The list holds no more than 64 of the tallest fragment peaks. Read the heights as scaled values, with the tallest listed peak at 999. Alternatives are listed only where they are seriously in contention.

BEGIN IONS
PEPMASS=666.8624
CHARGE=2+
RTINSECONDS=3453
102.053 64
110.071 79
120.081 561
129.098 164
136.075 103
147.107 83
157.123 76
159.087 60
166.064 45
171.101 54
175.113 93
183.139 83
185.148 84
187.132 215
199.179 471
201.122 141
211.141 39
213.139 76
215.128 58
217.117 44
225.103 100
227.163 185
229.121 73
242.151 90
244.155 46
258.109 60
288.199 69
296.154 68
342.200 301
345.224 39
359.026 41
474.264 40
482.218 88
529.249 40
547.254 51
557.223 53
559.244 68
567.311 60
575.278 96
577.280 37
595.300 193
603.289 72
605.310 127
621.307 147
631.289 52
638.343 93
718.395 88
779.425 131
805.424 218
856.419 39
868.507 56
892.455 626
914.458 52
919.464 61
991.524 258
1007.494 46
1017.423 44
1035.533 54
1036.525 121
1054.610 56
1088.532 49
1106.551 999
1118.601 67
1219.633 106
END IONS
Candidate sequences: {"IIDVSSIMEVAR": "99%"}
Calculated mass: 1331.7119 Da
Intensity explained: 44%
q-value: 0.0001
Precursor neutral mass: 1331.710 Da
Order not shown by the fragments: V10-R12
Ion assignments:
m/z 345.224: y3
m/z 474.264: y4
m/z 605.310: y5
m/z 718.395: y6
m/z 805.424: y7
m/z 892.455: y8
m/z 991.524: y9
m/z 1106.551: y10
m/z 1219.633: y11
m/z 342.200: b3
m/z 1088.532: y10-18
m/z 199.179: a2
m/z 201.122: int. SI
m/z 102.053: imm. E

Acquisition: Proteolysis was carried out with trypsin.